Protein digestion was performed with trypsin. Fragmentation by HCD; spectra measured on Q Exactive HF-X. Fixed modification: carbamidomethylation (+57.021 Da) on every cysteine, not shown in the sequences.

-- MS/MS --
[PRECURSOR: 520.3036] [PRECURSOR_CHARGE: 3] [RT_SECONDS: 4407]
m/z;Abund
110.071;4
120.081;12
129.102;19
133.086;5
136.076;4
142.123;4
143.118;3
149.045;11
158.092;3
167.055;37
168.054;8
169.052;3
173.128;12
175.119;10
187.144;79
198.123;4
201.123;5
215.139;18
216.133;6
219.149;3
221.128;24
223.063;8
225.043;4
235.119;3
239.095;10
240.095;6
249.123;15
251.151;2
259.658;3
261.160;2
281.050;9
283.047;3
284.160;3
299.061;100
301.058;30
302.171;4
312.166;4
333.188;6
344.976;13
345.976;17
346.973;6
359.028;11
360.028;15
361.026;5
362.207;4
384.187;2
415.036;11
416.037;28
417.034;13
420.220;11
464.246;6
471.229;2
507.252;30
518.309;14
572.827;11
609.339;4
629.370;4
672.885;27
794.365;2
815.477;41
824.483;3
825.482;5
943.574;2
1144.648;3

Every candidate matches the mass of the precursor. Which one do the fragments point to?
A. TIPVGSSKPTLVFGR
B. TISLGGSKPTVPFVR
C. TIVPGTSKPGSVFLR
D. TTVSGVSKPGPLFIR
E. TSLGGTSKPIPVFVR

The peptide is TISLGGSKPTVPFVR (B).

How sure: almost certain, 99%
Ions assigned: 175.119 (y1); 518.309 (y4); 259.658 (y4++); 815.477 (y7); 943.574 (y8); 1144.648 (y11); 572.827 (y11++); 629.370 (y12++); 672.885 (y13++); 215.139 (b2); 302.171 (b3); 158.092 (y1-NH3); 284.160 (b3-H2O); 187.144 (a2); 120.081 (immonium F)